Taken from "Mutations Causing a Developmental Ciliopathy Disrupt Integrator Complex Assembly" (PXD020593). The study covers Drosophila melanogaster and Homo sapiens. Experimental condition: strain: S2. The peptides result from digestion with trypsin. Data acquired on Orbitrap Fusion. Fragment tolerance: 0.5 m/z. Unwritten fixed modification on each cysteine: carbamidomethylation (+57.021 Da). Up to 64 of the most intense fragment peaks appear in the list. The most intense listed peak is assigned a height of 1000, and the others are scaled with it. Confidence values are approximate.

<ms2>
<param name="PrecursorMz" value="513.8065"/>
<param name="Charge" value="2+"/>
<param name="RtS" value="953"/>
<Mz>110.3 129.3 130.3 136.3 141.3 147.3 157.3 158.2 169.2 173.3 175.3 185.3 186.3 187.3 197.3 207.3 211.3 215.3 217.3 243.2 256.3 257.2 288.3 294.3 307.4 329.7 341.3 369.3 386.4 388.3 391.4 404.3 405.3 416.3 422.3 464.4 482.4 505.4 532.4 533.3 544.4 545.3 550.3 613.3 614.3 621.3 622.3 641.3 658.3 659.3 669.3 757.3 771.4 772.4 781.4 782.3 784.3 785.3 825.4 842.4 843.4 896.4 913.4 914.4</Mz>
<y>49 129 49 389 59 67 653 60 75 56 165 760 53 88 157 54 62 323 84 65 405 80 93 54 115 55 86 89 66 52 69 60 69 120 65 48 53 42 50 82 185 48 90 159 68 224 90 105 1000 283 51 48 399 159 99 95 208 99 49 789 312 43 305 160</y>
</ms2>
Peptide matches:
#1 LAAINQQLR (prob. 0.99)
Precursor mass error: +0.3 ppm; Bond coverage: 8 of 8; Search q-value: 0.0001; Source protein: ORF1 (sORF, Q8I7Q4); Protein positions: 90-98; Species: Drosophila melanogaster; Residues the ladder does not order: none
Fragment annotation:
175.3 → y1 +R
288.3 → y2 +L
416.3 → y3 +Q
544.4 → y4 +Q
658.3 → y5 +N
329.7 → y5++
771.4 → y6 +I
386.4 → y6++
842.4 → y7 +A
913.4 → y8 +A
185.3 → b2 +LA
256.3 → b3 +A
369.3 → b4 +I
641.3 → y5-NH3
157.3 → a2
545.3 → y4 13C
659.3 → y5 13C
772.4 → y6 13C
843.4 → y7 13C
914.4 → y8 13C